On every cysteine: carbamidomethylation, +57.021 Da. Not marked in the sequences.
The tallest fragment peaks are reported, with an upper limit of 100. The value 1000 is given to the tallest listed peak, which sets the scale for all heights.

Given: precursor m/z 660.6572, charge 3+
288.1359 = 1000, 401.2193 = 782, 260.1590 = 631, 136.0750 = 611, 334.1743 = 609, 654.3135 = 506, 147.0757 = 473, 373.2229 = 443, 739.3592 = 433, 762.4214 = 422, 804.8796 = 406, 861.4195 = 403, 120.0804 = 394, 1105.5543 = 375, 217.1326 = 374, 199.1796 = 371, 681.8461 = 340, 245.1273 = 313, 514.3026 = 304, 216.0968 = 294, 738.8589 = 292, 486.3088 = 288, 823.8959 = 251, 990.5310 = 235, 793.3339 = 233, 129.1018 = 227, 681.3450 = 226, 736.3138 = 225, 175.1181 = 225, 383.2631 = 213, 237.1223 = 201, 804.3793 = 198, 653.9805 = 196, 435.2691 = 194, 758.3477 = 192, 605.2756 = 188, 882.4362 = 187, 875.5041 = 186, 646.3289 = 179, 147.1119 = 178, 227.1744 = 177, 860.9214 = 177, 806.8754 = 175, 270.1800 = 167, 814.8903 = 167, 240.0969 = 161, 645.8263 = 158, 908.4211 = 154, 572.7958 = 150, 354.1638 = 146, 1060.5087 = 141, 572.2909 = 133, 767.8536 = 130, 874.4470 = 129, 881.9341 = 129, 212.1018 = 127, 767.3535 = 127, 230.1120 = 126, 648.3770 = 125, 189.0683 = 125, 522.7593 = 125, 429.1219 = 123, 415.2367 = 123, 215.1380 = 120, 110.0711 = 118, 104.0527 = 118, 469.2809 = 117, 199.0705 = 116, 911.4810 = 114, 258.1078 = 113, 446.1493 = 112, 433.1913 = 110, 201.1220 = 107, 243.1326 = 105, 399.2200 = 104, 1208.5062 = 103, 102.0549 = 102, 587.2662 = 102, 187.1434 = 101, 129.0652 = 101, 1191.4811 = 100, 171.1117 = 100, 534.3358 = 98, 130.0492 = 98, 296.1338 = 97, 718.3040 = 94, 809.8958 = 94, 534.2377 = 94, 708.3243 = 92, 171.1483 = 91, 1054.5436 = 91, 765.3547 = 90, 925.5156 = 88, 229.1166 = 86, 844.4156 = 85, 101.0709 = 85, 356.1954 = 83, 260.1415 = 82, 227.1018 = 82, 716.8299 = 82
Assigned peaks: [(102.0549, "immonium E"), (104.0527, "immonium M"), (110.0711, "immonium H"), (120.0804, "immonium F"), (237.1223, "y2"), (296.1338, "b3"), (334.1743, "y3"), (433.1913, "b4"), (534.2377, "b5"), (587.2662, "b6-18"), (605.2756, "b6"), (708.3243, "b14-17^2"), (716.8299, "b14^2"), (718.3040, "b7-18"), (736.3138, "b7"), (758.3477, "b15-18^2"), (767.3535, "b15^2"), (767.8536, "b15^2+i"), (793.3339, "b8"), (814.8903, "b16-18^2"), (823.8959, "b16^2"), (1191.4811, "b12")]
Potential peptides:
1. TGHHTAMGPEGDKLTLPFA [very high, 99%]
Modified residues: none
Calculated mass: 1978.9571 Da
Precursor mass error: -3.7 ppm
Specificity: one end was not made by the enzyme

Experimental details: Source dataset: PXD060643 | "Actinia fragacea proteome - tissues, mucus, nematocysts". The sample is from Actinia fragacea. Proteome survey of the sea anemone Actinia fragacea, comparing the venomous nematocyst extract with four tissues (acrorhagi, tentacles, mesenteric filaments, column) and mucus secretion. Nematocysts were isolated from pooled tentacles of specimen batches, and tissues and mucus were dissected from three specimens, to catalogue toxins, antimicrobial peptides and other bioactive proteins. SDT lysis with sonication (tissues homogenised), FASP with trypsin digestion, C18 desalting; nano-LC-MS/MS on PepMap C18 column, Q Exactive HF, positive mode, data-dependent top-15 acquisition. Recorded for this sample: extract: SDT buffer protein extract, trypsin digest. Proteins were subjected to digestion with trypsin. Acquired on Q Exactive HF with HCD.